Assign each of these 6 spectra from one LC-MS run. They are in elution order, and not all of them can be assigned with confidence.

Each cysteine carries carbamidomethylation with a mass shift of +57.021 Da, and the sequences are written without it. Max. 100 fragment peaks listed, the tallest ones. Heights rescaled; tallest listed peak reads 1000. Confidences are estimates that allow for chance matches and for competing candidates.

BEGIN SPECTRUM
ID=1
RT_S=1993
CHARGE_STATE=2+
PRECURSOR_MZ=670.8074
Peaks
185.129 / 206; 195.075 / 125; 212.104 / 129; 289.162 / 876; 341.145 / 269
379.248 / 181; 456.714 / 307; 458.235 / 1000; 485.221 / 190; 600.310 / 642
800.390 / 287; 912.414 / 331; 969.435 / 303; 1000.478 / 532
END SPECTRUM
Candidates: {"NPEAEEAPVDNR": "strong"}
Precursor mass error: -0.1 ppm; Bond coverage: 5 of 11; Neutral mass: 1339.600 Da
Fragment annotation:
289.162  y2
600.310  y5
800.390  y7
1000.478  y9
212.104  b2
341.145  b3
912.414  y8-NH3
195.075  b2-NH3

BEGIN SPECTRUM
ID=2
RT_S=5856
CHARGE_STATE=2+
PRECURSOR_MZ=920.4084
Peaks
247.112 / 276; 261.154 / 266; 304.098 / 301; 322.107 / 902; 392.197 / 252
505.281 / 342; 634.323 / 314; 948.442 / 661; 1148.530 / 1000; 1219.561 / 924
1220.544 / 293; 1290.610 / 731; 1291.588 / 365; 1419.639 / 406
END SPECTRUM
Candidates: {"SSM(ox)VEAAAEANEELMNK": "very strong"}
Precursor mass error: -0.2 ppm; Bond coverage: 10 of 16; Neutral mass: 1838.802 Da
Fragment annotation:
261.154  y2
392.197  y3
505.281  y4
634.323  y5
948.442  y8
1148.530  y10
1219.561  y11
1290.610  y12
1419.639  y13
322.107  b3
304.098  b3-H2O
247.112  internal M(ox)V

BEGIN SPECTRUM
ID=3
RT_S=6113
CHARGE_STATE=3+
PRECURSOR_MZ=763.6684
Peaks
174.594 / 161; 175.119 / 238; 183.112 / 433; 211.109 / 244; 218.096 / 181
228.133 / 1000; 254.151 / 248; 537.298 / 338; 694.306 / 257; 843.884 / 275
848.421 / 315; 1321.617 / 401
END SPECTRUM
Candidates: {"LNMDEFAM(ox)GSSNQSSHYGAVK": "moderate", "LNM(ox)DEFAMGSSNQSSHYGAVK": "very weak"}
Neutral mass: 2287.983 Da
Fragment annotation, assuming the first:
537.298  y5
848.421  y8
1321.617  y13
843.884  y16++
228.133  b2
211.109  b2-NH3

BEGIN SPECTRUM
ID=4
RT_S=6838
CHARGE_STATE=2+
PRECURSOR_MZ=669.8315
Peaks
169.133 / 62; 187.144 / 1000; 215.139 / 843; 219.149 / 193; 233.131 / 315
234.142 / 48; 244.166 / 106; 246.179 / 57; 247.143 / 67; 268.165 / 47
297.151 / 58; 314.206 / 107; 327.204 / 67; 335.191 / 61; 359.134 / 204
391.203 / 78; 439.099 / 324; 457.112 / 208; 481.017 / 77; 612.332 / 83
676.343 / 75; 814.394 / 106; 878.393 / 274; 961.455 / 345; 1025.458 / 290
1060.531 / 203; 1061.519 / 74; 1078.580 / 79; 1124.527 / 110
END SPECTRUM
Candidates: {"TLVFSDGLDM(ox)PK": "very strong"}
Precursor mass error: -3.9 ppm; Bond coverage: 5 of 11; Neutral mass: 1337.648 Da
Fragment annotation:
244.166  y2
391.203  y3
878.393  y8
1025.458  y9
1124.527  y10
215.139  b2
314.206  b3
327.204  y3-CH4SO
612.332  y6-CH4SO
814.394  y8-CH4SO
1060.531  y10-CH4SO
187.144  a2
219.149  internal VF-CO
247.143  internal VF

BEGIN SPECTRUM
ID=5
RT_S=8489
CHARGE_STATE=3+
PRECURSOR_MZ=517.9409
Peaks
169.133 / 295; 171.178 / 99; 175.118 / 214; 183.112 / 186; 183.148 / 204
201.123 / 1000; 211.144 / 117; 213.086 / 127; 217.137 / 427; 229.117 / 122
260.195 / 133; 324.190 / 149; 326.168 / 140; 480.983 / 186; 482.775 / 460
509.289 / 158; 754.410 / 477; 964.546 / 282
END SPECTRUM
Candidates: {"EVLMDPIDIHELK": "strong"}
Precursor mass error: -0.4 ppm; Bond coverage: 4 of 12; Neutral mass: 1550.801 Da
Fragment annotation:
260.195  y2
754.410  y6
964.546  y8
482.775  y8++
229.117  b2
324.190  b3-H2O
201.123  a2
183.148  internal PI-CO
211.144  internal PI
213.086  internal DP
326.168  internal DPI

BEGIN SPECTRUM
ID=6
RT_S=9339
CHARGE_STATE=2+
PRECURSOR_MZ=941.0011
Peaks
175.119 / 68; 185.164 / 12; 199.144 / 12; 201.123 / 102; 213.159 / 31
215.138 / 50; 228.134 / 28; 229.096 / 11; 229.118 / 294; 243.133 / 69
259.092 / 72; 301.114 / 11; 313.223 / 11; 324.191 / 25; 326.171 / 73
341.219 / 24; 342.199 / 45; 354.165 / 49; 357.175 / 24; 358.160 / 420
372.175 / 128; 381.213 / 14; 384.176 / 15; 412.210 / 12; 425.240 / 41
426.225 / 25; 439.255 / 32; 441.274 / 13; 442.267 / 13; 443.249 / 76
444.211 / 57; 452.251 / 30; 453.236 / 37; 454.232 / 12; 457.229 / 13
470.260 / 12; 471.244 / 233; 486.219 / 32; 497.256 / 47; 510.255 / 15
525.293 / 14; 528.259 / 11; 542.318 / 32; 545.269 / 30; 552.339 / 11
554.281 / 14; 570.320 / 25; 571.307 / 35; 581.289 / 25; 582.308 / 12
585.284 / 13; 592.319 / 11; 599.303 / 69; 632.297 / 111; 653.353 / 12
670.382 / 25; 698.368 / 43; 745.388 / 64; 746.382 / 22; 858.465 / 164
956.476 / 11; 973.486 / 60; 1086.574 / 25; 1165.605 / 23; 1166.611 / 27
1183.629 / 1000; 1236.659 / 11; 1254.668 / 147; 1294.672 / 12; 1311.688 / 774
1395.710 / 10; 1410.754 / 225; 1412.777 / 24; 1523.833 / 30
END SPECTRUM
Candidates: {"VEELVGAPIDIISTGPDR": "very strong"}
Precursor mass error: -0.8 ppm; Bond coverage: 13 of 17; Neutral mass: 1879.988 Da
Fragment annotation:
175.119  y1
545.269  y5
632.297  y6
745.388  y7
858.465  y8
973.486  y9
1086.574  y10
1183.629  y11
592.319  y11++
1254.668  y12
1311.688  y13
1410.754  y14
1523.833  y15
229.118  b2
358.160  b3
471.244  b4
698.368  b7
956.476  y9-NH3
1166.611  y11-NH3
1236.659  y12-H2O
1294.672  y13-NH3
453.236  b4-H2O
201.123  a2
443.249  a4
185.164  internal LV-CO
213.159  internal LV
215.138  internal EL-CO
228.134  internal VGA
243.133  internal EL
259.092  internal EE
324.191  internal ELV-H2O
326.171  internal PID
341.219  internal LVGA
342.199  internal ELV
354.165  internal EEL-H2O
372.175  internal EEL
439.255  internal PIDI
552.339  internal PIDII

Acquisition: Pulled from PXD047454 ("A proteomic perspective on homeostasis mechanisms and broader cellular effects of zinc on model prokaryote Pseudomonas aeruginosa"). The sample under study is from Pseudomonas aeruginosa PAO1. Recorded for this sample: material: cells; medium: M9 minimal medium; time: 16 h (mid-log phase). Digestion protease: trypsin. MS instrument: Q Exactive.